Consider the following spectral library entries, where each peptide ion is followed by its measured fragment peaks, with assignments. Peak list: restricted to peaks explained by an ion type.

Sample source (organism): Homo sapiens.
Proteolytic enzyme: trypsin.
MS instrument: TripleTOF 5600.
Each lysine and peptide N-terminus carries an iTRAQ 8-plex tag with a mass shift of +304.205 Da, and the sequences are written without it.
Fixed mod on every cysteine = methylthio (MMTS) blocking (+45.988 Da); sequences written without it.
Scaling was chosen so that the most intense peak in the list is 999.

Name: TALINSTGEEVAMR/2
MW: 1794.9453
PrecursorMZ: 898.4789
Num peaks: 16
158.090 278 y1-NH3
175.120 525 y1
289.132 216 y2-NH3
406.258 432 b1
459.278 278 b2-H2O
476.263 341 y4
590.370 752 b3
605.299 218 y5
791.356 165 y7
817.515 185 b5
979.466 190 y9
1093.499 999 y10
1206.601 349 y11
1319.643 278 y12
1320.677 125 b10
1390.723 475 y13
Probability: 99%

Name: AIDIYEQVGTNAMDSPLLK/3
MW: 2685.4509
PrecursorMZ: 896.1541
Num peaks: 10
136.077 452 imm. Y
376.249 485 b1
451.315 999 y1
489.333 161 b2
604.360 527 b3
717.439 618 b4
774.526 419 y4
880.507 515 b5
1107.624 299 y7
1236.673 165 b8
Probability: 99%

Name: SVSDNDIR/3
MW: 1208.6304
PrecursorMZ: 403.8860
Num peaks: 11
158.091 274 y1-NH3
175.121 807 y1
271.179 92 y2-NH3
288.204 726 y2
305.212 999 tag ion
392.242 375 b1
473.307 190 b2-H2O
491.310 226 b2
517.271 174 y4
632.289 147 y5
719.336 180 y6
Probability: 99%

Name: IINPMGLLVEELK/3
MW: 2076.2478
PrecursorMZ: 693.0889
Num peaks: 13
286.120 170 int. PMG
418.299 392 b1
451.314 999 y1
531.375 197 b2
564.399 426 y2
645.425 496 b3
742.475 61 b4
822.481 224 y4
873.509 61 b5
930.545 383 b6
1016.611 45 y6-H2O
1043.631 173 b7
1156.729 55 b8
Probability: 99%

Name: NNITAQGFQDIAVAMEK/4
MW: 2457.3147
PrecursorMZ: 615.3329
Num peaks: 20
203.082 126 int. AM
305.211 252 tag ion
333.153 91 int. QGF
391.161 79 int. FQD
419.252 332 b1
451.319 788 y1
505.306 142 a2
533.298 999 b2
562.356 157 y2-H2O
580.352 316 y2
618.380 80 a3
646.379 283 b3
711.396 210 y3
729.429 136 b4-H2O
747.423 63 b4
782.445 182 y4
800.461 47 b5-H2O
881.511 48 y5
946.511 121 b6
952.551 95 y6
Probability: 99%

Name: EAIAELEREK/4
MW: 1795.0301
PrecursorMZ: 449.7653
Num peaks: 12
305.212 291 tag ion
406.258 64 a1
433.259 157 y4 2+
434.254 754 b1
477.298 120 a2
487.279 52 b2-H2O
505.290 999 b2
580.364 35 y2
618.374 123 b3
978.593 139 y5
1107.630 161 y6
1178.667 296 y7
Probability: 99%